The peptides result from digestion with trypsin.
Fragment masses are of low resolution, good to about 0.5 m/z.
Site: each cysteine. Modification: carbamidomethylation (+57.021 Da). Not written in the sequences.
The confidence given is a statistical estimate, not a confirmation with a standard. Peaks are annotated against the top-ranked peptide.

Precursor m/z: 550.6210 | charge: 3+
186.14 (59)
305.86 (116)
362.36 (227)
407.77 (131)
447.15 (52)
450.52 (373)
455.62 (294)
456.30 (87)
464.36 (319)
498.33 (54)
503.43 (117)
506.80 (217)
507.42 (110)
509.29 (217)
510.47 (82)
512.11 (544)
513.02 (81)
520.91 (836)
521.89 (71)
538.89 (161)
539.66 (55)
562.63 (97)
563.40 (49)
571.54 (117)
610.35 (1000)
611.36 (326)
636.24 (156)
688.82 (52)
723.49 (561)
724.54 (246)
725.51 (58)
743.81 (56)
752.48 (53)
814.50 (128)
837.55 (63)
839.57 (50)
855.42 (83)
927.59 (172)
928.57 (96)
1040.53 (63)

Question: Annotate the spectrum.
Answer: 362.36 = y3 +SQK; 509.29 = y4 +F; 610.35 = y5 +T; 305.86 = y5(2+); 723.49 = y6 +I; 186.14 = b2 +GK; 814.50 = b8; 407.77 = b8(2+); 927.59 = b9 +L; 464.36 = b9(2+); 1040.53 = b10 +I; 520.91 = b10(2+); 571.54 = b11(2+) +T; 688.82 = b13(2+) +FS; 752.48 = b14(2+) +Q; 512.11 = b10-18(2+); 562.63 = b11-18(2+); 510.47 = y4+i; 611.36 = y5+i; 724.54 = y6+i; 928.57 = b9+i

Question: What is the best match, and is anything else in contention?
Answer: GKLDGNNDLITFSQK
Est. probability: 0.99

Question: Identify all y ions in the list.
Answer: y3, y4, y5 and y6.

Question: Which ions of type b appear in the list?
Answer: b2, b8, b9, b10, b11, b13 and b14.

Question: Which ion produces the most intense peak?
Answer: You are looking at y5 at m/z 610.35, which corresponds to the last 5 residues (TFSQK), charge 1+.

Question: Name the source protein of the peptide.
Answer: Isocitrate dehydrogenase [NADP] (Q5QGY7), residues 385 to 399.